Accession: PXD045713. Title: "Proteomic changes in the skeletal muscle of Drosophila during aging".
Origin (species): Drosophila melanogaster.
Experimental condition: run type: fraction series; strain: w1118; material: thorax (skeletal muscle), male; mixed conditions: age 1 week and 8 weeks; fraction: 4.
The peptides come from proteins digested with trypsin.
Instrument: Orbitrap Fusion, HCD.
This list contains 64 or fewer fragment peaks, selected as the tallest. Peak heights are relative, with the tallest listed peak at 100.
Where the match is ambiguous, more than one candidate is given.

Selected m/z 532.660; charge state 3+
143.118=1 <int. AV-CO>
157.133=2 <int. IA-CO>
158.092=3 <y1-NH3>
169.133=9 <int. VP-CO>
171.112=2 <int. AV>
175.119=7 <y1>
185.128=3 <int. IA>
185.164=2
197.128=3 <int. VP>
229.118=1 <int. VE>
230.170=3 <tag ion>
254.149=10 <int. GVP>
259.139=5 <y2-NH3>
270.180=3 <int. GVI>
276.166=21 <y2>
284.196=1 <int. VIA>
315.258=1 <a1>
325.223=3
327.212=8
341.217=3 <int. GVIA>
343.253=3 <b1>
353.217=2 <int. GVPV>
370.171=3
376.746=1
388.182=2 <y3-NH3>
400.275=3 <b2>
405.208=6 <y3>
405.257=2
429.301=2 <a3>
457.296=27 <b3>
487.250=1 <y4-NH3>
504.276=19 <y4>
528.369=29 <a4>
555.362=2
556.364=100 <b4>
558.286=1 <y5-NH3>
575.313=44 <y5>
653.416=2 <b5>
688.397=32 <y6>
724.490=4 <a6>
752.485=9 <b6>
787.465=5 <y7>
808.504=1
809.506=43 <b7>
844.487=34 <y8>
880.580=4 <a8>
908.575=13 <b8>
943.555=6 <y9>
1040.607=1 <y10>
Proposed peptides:
#1 (tmt)-LGGVPVGVIAVETR - 99%
Modified residues: a TMT 6/10/11-plex tag on the N-terminus
Backbone bonds with an ion: 13 of 13
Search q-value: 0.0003
Organism: Drosophila melanogaster
Residues the ladder does not order: none